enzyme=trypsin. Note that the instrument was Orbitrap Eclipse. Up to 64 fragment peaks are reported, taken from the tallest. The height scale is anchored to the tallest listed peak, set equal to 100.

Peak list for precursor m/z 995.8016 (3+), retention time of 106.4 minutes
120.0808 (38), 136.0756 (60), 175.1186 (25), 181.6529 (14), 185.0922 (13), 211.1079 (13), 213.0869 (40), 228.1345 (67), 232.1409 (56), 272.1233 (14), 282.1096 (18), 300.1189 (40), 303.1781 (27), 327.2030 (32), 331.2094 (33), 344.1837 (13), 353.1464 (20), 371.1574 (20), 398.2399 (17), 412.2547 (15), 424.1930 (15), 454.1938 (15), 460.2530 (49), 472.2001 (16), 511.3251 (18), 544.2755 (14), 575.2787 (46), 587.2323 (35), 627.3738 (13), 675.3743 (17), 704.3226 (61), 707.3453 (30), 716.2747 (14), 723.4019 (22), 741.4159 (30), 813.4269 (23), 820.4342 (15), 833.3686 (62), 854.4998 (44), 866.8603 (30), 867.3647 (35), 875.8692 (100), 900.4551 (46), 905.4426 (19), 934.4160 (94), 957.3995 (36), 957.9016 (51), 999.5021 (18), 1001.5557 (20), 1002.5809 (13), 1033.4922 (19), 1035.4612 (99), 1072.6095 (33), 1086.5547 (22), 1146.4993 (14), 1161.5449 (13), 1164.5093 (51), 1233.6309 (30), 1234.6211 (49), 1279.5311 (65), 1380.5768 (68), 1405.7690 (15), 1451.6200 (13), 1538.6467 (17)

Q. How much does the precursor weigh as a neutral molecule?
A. Evaluating 3 × (m/z − 1.00728) gives 2984.383 Da.

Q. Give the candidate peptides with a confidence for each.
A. VQVALTELFAYPDSATDETTEEDEVGR (99%)

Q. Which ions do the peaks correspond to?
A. 120.08 = immonium F, 136.08 = immonium Y, 175.12 = y1, 185.09 = int. PD-CO, 211.11 = b2-NH3, 213.09 = int. PD, 228.13 = b2, 232.14 = y2, 282.11 = int. PDS-H2O, 300.12 = int. PDS, 327.20 = b3, 331.21 = y3, 344.18 = int. LTE, 371.16 = int. PDSA, 398.24 = b4, 412.25 = int. QVAL, 460.25 = y4, 511.33 = b5, 575.28 = y5, 587.23 = int. PDSATD, 704.32 = y6, 723.40 = b7-H2O, 741.42 = b7, 833.37 = y7, 854.50 = b8, 866.86 = y16-H2O 2+, 867.36 = y16-H2O 2+ 13C, 875.87 = y16 2+, 934.42 = y8, 957.40 = y17 2+, 957.90 = y17 2+ 13C, 1035.46 = y9, 1072.61 = b10, 1146.50 = y10-H2O, 1164.51 = y10, 1279.53 = y11, 1380.58 = y12, 1451.62 = y13, 1538.65 = y14
Probable second peptide in the scan: YLM(ox)FSVFSVSPGALGDQR, charge 2, m/z 995.49; its peaks: 303.18 = y2, 424.19 = b3, 813.43 = y8, 900.46 = y9, 1086.55 = y11, 1233.63 = y12